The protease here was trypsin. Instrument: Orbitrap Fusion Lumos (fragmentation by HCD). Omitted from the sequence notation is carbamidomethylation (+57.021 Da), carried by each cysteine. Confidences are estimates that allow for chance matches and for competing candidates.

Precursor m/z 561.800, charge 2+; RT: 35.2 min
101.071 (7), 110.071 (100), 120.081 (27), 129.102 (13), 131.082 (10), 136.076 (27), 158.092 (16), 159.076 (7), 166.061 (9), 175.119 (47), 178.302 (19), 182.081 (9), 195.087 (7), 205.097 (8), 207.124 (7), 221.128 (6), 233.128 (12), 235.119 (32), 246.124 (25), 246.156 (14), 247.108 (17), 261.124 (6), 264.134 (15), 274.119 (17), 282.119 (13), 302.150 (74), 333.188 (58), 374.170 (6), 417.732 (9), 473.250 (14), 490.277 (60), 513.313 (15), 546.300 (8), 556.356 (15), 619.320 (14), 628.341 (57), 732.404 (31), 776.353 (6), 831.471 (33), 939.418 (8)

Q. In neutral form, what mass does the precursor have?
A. It comes to 1121.585 Da, via (m/z − 1.00728) × 2.

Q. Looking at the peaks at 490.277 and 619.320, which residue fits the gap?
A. The residue matching the gap of 129.043 is glutamate (E), residue mass 129.043.

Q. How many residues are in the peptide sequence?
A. 9 amino acid residues.

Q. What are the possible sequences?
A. QYVLEPAFR 0.99

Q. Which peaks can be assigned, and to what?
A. 101.071 (a1) | 120.081 (Imm-F) | 136.076 (Imm-Y) | 158.092 (y1-NH3) | 175.119 (y1) | 264.134 (a2) | 274.119 (b2-H2O) | 374.170 (b3-NH3) | 473.250 (y4-NH3) | 490.277 (y4) | 619.320 (y5) | 732.404 (y6) | 831.471 (y7)

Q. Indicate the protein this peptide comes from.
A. Elongation factor 1-gamma (O3P69_004914, A0AAW0UEW4), residues 171 to 179.